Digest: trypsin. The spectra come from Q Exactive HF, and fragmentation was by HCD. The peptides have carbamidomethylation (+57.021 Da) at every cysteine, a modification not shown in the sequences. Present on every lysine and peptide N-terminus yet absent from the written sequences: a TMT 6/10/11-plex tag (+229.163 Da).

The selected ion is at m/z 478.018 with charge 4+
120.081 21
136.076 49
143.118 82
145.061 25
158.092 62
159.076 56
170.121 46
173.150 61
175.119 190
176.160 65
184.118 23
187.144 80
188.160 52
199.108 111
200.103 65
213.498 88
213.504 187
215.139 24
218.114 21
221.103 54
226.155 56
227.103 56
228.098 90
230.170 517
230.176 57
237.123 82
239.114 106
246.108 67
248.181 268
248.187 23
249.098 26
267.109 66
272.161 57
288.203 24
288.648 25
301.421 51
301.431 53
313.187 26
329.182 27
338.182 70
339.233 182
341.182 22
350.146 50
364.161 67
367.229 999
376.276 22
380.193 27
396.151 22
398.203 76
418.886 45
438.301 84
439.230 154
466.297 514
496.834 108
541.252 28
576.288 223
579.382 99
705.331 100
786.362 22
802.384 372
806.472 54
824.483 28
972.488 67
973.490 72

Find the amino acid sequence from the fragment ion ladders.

Precursor m/z = 478.018, charge = 4+, neutral mass = 1908.043 Da.

y series, C-terminal end first, starting from the mass of water plus a proton (19.018):
y1 175.119: +156.101 = R
y2 338.182: +163.063 = Y
y3 439.230: +101.048 = T
y4 576.288: +137.058 = H
y5 705.331: +129.043 = E
y6 802.384: +97.053 = P
y8 972.488: +170.104 = possibly A + V, or G + L/I (order not shown)
MH+ - last y ion: 936.56 = a stretch that the mass alone does not identify

b ladder as read from the N-terminus, with a proton (1.007) as the base:
b1 367.229: +366.222 = H with the terminal +229.16
b2 466.297: +99.068 = V
b3 579.382: +113.085 = L/I
b? 824.483: +245.101 = possibly M + N (order not shown)

From b 824.483, y 972.488 and the neutral mass: 113.09 = L/I

These singly charged ions give only part of the sequence: HVL{245.101}L{170.104}PEHTYR. Leu and Ile weigh the same, so both are written L.

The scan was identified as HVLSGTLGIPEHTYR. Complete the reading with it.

245.101 Da is SGT, whose residues add up to 245.101.
170.104 Da is GI, whose residues add up to 170.106.
The whole peptide comes to 1908.042 Da, against 1908.043 measured.

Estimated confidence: firm, 99%
Labelled peaks: y1 = 175.119, y2 = 338.182, y3 = 439.230, y4 = 576.288, y4^2 = 288.648, y5 = 705.331, y6 = 802.384, y8 = 972.488, b1 = 367.229, b1^2 = 184.118, b2 = 466.297, b3 = 579.382, b6 = 824.483, y1-17 = 158.092, b6-18 = 806.472, a1 = 339.233, a2 = 438.301, int. SG = 145.061, int. GT = 159.076, int. TL-28 = 187.144, int. PE-28 = 199.108, int. TL = 215.139, int. HT-18 = 221.103, int. PE = 227.103, int. SGT-18 = 228.098, int. HT = 239.114, int. SGT = 246.108, int. EH-18 = 249.098, int. EH = 267.109, int. GTL = 272.161, int. GTLG = 329.182, int. PEH = 364.161, immonium Y = 136.076, whole tag = 230.170, y8 iso1 = 973.490